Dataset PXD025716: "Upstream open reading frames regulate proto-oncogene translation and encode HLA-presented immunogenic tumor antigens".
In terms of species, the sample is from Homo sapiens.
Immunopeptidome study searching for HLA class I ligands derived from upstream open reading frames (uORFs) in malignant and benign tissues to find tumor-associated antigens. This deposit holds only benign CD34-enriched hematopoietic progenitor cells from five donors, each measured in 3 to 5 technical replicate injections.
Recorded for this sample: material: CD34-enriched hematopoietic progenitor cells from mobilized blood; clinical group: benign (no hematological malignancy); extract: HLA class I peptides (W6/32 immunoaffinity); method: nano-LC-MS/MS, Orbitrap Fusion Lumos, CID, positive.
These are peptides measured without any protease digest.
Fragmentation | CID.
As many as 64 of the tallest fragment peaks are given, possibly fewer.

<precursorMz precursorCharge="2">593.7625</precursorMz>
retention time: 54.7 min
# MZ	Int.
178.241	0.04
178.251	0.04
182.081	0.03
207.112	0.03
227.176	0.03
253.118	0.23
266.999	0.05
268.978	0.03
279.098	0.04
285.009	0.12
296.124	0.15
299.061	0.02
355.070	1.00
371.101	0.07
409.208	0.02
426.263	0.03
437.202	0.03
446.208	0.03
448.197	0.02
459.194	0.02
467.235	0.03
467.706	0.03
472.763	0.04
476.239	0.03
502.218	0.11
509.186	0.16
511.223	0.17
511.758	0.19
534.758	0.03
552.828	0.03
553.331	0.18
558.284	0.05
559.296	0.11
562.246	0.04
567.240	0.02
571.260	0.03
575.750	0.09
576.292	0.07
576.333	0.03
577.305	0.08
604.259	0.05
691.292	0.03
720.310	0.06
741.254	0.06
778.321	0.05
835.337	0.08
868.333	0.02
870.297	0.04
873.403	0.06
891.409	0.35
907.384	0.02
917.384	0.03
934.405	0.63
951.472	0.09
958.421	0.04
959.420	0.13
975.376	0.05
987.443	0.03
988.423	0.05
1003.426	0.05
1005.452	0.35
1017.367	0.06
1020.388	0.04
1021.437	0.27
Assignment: FHYNGTDVSF
Match confidence: confident
Mods: none; Chemical formula: C55H71N13O17; Calculated mass: 1185.5091 Da; Precursor error: +1.1 ppm; Matched intensity: 28%; Backbone bonds with an ion: 6 of 9; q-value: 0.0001; Species: Homo sapiens; Order not fixed by the main ion series: F1-Y3, G5-T6
Interpreted peaks:
y2: 253.118
b3: 448.197
b8-NH3++: 459.194
b8++: 467.706
b9-H2O++: 502.218
b9++: 511.223
b4: 562.246
b6: 720.310
b7: 835.337
b8-NH3: 917.384
b8: 934.405
b9-H2O: 1003.426
b9: 1021.437
Another precursor seems to contribute: FPTEESSINY (2+), giving y1 182.081, y2 296.124, y3 409.208, b5 604.259, b6 691.292, b7 778.321, b8 891.409, b9 1005.452